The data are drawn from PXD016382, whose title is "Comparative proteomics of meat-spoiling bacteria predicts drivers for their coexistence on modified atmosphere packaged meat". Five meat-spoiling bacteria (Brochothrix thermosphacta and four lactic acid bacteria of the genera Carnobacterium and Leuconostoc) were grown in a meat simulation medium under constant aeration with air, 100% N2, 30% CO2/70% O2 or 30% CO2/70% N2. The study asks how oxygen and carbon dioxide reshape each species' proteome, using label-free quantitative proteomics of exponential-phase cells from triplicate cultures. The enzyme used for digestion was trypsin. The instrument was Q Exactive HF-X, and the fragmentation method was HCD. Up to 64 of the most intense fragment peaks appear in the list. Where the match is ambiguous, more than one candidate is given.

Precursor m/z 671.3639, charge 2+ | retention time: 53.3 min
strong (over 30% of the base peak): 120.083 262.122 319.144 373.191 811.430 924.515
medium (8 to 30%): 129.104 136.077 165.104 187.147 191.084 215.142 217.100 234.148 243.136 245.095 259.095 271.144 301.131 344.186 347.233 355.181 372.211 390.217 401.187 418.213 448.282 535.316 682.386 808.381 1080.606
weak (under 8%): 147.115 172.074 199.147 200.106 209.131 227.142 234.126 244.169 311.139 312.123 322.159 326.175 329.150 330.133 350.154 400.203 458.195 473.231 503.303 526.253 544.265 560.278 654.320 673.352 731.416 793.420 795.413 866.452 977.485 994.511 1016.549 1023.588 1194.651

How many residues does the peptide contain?
Its length is 12 residues.

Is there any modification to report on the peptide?
None to report.

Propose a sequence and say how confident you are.
FNGVIEFSTLSK [99%]

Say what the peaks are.
120.083 → immonium F
924.515 → y8
319.144 → b3
262.122 → b2
811.430 → y7
1080.606 → y10
682.386 → y6
390.217 → a4
245.095 → b2-NH3
215.142 → int(TL)
535.316 → y5
234.148 → y2
271.144 → int(NGV)
301.131 → b3-H2O
243.136 → int(IE)
187.147 → int(TL-CO)
418.213 → b4
448.282 → y4
129.104 → y1-H2O
347.233 → y3
401.187 → b4-NH3
147.115 → y1
234.126 → a2
172.074 → int(NG)
1023.588 → y9
793.420 → y7-H2O
977.485 → b9-H2O
400.203 → b4-H2O
1194.651 → y11